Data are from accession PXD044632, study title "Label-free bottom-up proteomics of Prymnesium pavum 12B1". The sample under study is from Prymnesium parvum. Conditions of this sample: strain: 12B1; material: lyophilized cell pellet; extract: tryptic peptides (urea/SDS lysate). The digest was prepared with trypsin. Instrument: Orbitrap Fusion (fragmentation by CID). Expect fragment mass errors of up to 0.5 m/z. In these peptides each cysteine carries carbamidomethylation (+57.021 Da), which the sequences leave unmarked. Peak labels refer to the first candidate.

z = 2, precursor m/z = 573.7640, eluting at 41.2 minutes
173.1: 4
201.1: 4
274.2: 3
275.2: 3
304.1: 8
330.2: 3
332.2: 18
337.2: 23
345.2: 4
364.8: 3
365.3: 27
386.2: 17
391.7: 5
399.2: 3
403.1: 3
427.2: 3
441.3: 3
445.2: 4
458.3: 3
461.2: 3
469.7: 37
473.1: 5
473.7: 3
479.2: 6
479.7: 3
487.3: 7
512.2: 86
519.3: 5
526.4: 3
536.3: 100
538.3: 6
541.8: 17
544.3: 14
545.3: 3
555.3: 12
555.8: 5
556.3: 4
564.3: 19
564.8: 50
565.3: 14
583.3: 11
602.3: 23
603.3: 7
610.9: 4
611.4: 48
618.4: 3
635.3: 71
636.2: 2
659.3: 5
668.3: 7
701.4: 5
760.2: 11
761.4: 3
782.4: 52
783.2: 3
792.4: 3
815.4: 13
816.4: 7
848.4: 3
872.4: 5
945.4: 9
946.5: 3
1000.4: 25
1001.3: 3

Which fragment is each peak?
[(275.2, "y2 +QK"), (332.2, "y3 +G"), (479.2, "y4 +M[+15.9949]"), (536.3, "y5 +G"), (635.3, "y6 +V"), (782.4, "y7 +M[+15.9949]"), (391.7, "y7^2+"), (441.3, "y8^2+ +V"), (469.7, "y9^2+ +G"), (365.3, "b4"), (512.2, "b5 +M[+15.9949]"), (611.4, "b6 +V"), (668.3, "b7 +G"), (815.4, "b8 +M[+15.9949]"), (872.4, "b9 +G"), (1000.4, "b10 +Q"), (461.2, "y4-H2O"), (519.3, "y5-NH3"), (618.4, "y6-NH3"), (337.2, "a4"), (583.3, "a6"), (564.8, "p-H2O^2+"), (636.2, "y6 isotope"), (816.4, "b8 isotope"), (1001.3, "b10 isotope")]

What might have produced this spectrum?
[-17.0265]-QPGVM[+15.9949]VGM[+15.9949]GQK 0.99